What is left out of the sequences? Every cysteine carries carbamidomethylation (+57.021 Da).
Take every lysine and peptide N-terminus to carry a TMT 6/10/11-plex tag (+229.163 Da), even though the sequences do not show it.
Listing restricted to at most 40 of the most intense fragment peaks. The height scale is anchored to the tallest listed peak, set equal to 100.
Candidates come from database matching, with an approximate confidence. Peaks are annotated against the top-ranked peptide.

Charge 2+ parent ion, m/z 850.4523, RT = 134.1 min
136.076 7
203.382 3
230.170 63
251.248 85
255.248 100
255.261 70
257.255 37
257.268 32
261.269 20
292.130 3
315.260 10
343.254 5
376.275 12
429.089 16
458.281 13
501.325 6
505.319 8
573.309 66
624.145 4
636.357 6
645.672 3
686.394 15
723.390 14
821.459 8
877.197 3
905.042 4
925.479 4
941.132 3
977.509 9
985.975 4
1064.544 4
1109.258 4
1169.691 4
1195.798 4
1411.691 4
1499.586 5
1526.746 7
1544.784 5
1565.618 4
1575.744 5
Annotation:
* 376.275 = y1 +K
* 505.319 = y2 +E
* 636.357 = y3 +M
* 723.390 = y4 +S
* 343.254 = b1 +L
* 458.281 = b2 +D
* 573.309 = b3 +D
* 686.394 = b4 +I
* 977.509 = b6 +YQ
* 1064.544 = b7 +S
* 315.260 = a1
* 136.076 = imm(Y)
* 230.170 = whole tag
Matches:
1. LDDIYQSMEK	near certain
Chemical formula: C69[13C]8H124N14[15N]2O24S
Calculated mass: 1698.8904 Da
Error: -0.2 ppm
Cleavages seen: 8 of 9
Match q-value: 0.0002
Protein: Succinate dehydrogenase [ubiquinone] flavoprotein subunit, mitochondrial (A0A3Q2DQ87)
Protein's organism: Cyprinodon variegatus
Residues whose order the peaks leave open: Y5-Q6

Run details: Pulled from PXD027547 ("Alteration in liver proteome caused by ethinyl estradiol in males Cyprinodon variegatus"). Species sampled: Cyprinodon variegatus. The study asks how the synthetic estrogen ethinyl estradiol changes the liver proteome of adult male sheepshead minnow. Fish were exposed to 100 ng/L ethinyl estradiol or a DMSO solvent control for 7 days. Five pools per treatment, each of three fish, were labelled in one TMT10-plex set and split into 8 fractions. Recorded for this sample: run type: fraction series; material: liver; sex: male; TMT mix: 5 ethinyl estradiol 100 ng/L pools and 5 solvent control (DMSO) pools; time: 7 days exposure. Proteolysis was carried out with trypsin. For these measurements the instrument was LTQ Orbitrap Elite.